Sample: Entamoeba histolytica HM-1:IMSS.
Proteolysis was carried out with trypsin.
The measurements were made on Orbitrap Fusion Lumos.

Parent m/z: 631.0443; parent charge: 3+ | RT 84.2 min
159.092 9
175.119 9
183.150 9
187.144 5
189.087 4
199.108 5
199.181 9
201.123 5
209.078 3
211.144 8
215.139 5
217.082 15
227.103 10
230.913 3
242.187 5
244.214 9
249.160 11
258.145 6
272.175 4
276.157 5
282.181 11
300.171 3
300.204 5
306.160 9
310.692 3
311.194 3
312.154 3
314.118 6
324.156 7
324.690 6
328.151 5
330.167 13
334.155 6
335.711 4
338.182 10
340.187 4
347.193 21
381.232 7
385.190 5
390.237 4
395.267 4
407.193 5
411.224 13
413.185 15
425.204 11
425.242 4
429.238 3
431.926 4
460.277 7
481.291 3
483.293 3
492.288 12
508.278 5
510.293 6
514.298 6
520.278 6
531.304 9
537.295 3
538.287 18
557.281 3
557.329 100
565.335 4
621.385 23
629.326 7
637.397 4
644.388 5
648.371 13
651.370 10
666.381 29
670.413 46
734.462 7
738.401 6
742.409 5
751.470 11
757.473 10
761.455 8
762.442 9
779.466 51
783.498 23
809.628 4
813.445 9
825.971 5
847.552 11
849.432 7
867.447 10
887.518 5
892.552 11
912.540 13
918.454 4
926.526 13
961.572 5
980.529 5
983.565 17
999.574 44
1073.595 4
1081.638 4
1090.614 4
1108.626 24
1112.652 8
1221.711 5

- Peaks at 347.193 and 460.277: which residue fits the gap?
  The residue mass of leucine or isoleucine (L/I) is 113.084, which matches the gap of 113.084.

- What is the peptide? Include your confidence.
  KIPPETIISEILPLAEK (confidence 99%)

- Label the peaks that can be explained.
  276.157: y2
347.193: y3
460.277: y4
557.329: y5
670.413: y6
335.711: y6²⁺
783.498: y7
912.540: y8
999.574: y9
1112.652: y10
242.187: b2
565.335: b5
666.381: b6
779.466: b7
390.237: b7²⁺
892.552: b8
1108.626: b10
1221.711: b11
258.145: y2-H2O
330.167: y3-NH3
648.371: b6-H2O
324.690: b6-H2O²⁺
761.455: b7-H2O
762.442: b7-NH3
381.232: b7-H2O²⁺
961.572: b9-H2O
481.291: b9-H2O²⁺
1090.614: b10-H2O
751.470: a7
183.150: int(IP-CO)
187.144: int(TI-CO)
189.087: int(SE-CO)
199.108: int(PE-CO)
201.123: int(IS)
211.144: int(IP)
215.139: int(TI)
217.082: int(SE)
227.103: int(PE)
282.181: int(PLA)
324.156: int(PPE)
328.151: int(PET)
395.267: int(LPLA)
411.224: int(PLAE)
425.204: int(PPET)
538.287: int(PPETI)
651.370: int(PPETII)

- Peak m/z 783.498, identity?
  What appears at m/z 783.498 is y7, namely the last 7 residues (ILPLAEK), charge 1+.

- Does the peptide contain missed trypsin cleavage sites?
  1 left uncut: after K1.